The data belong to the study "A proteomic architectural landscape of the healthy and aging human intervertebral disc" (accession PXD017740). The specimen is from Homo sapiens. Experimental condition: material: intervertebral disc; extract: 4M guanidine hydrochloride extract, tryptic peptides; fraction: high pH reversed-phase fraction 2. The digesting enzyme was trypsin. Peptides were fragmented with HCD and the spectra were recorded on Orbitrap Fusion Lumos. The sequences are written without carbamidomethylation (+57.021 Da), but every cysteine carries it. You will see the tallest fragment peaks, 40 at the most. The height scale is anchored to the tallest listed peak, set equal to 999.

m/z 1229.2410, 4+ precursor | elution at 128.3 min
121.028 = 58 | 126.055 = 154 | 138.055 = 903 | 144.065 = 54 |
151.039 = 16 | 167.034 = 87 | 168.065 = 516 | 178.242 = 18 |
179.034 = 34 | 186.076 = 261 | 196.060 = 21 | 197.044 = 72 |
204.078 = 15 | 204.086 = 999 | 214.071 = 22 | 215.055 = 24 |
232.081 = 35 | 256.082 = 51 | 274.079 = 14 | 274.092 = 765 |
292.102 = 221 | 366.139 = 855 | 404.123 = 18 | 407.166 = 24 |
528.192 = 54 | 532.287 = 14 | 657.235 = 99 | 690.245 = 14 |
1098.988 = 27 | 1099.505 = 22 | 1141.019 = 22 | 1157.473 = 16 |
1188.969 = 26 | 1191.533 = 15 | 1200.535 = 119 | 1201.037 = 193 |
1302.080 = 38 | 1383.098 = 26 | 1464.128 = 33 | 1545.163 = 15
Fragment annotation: -
Rank 1: not identified